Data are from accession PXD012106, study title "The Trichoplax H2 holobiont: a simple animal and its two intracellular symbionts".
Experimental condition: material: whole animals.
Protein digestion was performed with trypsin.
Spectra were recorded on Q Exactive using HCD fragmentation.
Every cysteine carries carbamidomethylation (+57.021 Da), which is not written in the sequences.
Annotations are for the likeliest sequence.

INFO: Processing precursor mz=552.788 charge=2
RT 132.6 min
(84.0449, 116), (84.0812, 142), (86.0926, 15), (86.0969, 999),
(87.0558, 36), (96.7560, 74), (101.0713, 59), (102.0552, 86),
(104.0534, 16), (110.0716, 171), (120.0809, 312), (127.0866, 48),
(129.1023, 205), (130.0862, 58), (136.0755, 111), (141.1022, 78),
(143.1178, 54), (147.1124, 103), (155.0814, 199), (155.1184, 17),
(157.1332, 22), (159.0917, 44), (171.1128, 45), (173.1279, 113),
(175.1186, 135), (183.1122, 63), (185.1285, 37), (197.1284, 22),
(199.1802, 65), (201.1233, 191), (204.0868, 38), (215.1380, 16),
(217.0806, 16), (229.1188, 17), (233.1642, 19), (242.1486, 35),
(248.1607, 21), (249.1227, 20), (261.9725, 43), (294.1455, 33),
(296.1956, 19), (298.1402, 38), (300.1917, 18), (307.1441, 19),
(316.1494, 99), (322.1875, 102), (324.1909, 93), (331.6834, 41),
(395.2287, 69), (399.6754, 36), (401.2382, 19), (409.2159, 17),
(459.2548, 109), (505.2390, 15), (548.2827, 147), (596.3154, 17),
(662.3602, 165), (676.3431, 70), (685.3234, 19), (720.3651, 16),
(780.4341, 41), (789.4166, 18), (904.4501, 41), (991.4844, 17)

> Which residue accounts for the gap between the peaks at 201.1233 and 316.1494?
They sit 115.0261 apart, and that matches aspartate (D) (residue mass 115.0269).

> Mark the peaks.
175.12 → y1
322.19 → y2
548.28 → y4
676.34 → y5
789.42 → y6
904.45 → y7
991.48 → y8
201.12 → b2
316.15 → b3
183.11 → b2-H2O
298.14 → b3-H2O
173.13 → a2
229.12 → int(DI)
242.15 → int(IQ)
84.04 → E-H2O immonium
86.10 → L/I immonium
101.07 → Q immonium
102.06 → E immonium
120.08 → F immonium

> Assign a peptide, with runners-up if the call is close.
LSDIQPEFR (near certain, 99%)